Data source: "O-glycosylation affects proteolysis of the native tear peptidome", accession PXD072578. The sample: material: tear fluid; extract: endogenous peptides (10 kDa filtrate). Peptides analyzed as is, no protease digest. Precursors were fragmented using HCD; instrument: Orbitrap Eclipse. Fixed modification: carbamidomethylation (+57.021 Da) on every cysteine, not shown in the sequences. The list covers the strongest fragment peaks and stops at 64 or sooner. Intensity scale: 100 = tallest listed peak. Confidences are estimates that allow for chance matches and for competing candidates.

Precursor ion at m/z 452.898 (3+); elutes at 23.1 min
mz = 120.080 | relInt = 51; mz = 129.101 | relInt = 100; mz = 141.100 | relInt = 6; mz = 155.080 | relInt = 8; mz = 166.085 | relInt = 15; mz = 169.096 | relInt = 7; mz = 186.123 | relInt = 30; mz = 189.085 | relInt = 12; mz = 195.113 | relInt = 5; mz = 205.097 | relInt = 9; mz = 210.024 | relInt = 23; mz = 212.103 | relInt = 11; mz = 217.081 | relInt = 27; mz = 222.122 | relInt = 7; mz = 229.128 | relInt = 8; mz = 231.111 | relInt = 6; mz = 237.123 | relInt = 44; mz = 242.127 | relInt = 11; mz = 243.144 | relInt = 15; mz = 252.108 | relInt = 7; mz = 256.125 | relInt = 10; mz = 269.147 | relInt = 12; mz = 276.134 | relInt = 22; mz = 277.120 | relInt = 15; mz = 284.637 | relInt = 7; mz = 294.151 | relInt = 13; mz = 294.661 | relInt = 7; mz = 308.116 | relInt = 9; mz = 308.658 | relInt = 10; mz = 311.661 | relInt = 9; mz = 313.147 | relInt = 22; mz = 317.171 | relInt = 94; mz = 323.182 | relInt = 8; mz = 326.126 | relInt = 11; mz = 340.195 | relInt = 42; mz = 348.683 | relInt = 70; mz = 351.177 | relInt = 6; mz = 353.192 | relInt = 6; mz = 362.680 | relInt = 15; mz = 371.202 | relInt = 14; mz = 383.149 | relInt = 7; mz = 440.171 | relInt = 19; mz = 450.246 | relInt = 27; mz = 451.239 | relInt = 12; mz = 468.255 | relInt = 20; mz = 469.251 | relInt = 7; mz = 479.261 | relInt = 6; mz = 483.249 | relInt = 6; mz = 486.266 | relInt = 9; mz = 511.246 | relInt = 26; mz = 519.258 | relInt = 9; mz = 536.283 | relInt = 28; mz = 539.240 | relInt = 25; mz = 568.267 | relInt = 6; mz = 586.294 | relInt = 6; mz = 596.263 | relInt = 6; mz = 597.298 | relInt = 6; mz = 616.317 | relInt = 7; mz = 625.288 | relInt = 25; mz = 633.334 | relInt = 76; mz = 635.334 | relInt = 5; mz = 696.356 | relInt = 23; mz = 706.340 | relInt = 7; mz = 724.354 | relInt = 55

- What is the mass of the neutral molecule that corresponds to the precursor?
  That works out to 1355.672 Da: (m/z − 1.00728) × 3.

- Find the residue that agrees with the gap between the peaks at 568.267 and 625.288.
  The peaks are 57.021 apart, matching glycine (G) with residue mass 57.021.

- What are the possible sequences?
  GKGMHGGVPGGKQF, near certain

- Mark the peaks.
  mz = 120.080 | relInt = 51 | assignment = immonium F; mz = 129.101 | relInt = 100 | assignment = ?; mz = 141.100 | relInt = 6 | assignment = ?; mz = 155.080 | relInt = 8 | assignment = internal-PG; mz = 166.085 | relInt = 15 | assignment = y1; mz = 169.096 | relInt = 7 | assignment = b2-NH3; mz = 186.123 | relInt = 30 | assignment = b2; mz = 189.085 | relInt = 12 | assignment = ?; mz = 195.113 | relInt = 5 | assignment = ?; mz = 205.097 | relInt = 9 | assignment = ?; mz = 210.024 | relInt = 23 | assignment = ?; mz = 212.103 | relInt = 11 | assignment = internal-PGG; mz = 217.081 | relInt = 27 | assignment = ?; mz = 222.122 | relInt = 7 | assignment = ?; mz = 229.128 | relInt = 8 | assignment = ?; mz = 231.111 | relInt = 6 | assignment = ?; mz = 237.123 | relInt = 44 | assignment = ?; mz = 242.127 | relInt = 11 | assignment = ?; mz = 243.144 | relInt = 15 | assignment = b3; mz = 252.108 | relInt = 7 | assignment = internal-HGG; mz = 256.125 | relInt = 10 | assignment = b5++; mz = 269.147 | relInt = 12 | assignment = ?; mz = 276.134 | relInt = 22 | assignment = y2-H2O; mz = 277.120 | relInt = 15 | assignment = y2-NH3; mz = 284.637 | relInt = 7 | assignment = b6++; mz = 294.151 | relInt = 13 | assignment = ?; mz = 294.661 | relInt = 7 | assignment = ?; mz = 308.116 | relInt = 9 | assignment = ?; mz = 308.658 | relInt = 10 | assignment = y6-NH3++; mz = 311.661 | relInt = 9 | assignment = ?; mz = 313.147 | relInt = 22 | assignment = b7++; mz = 317.171 | relInt = 94 | assignment = y6++; mz = 323.182 | relInt = 8 | assignment = ?; mz = 326.126 | relInt = 11 | assignment = internal-GMH; mz = 340.195 | relInt = 42 | assignment = internal-PGGK; mz = 348.683 | relInt = 70 | assignment = ?; mz = 351.177 | relInt = 6 | assignment = internal-HGGV; mz = 353.192 | relInt = 6 | assignment = ?; mz = 362.680 | relInt = 15 | assignment = b8++; mz = 371.202 | relInt = 14 | assignment = internal-GGKQ; mz = 383.149 | relInt = 7 | assignment = internal-GMHG; mz = 440.171 | relInt = 19 | assignment = ?; mz = 450.246 | relInt = 27 | assignment = ?; mz = 451.239 | relInt = 12 | assignment = ?; mz = 468.255 | relInt = 20 | assignment = internal-PGGKQ; mz = 469.251 | relInt = 7 | assignment = ?; mz = 479.261 | relInt = 6 | assignment = y4; mz = 483.249 | relInt = 6 | assignment = a5; mz = 486.266 | relInt = 9 | assignment = ?; mz = 511.246 | relInt = 26 | assignment = b5; mz = 519.258 | relInt = 9 | assignment = y5-NH3; mz = 536.283 | relInt = 28 | assignment = y5; mz = 539.240 | relInt = 25 | assignment = ?; mz = 568.267 | relInt = 6 | assignment = b6; mz = 586.294 | relInt = 6 | assignment = y12++; mz = 596.263 | relInt = 6 | assignment = ?; mz = 597.298 | relInt = 6 | assignment = ?; mz = 616.317 | relInt = 7 | assignment = y6-NH3; mz = 625.288 | relInt = 25 | assignment = b7; mz = 633.334 | relInt = 76 | assignment = y6; mz = 635.334 | relInt = 5 | assignment = ?; mz = 696.356 | relInt = 23 | assignment = a8; mz = 706.340 | relInt = 7 | assignment = b8-H2O; mz = 724.354 | relInt = 55 | assignment = b8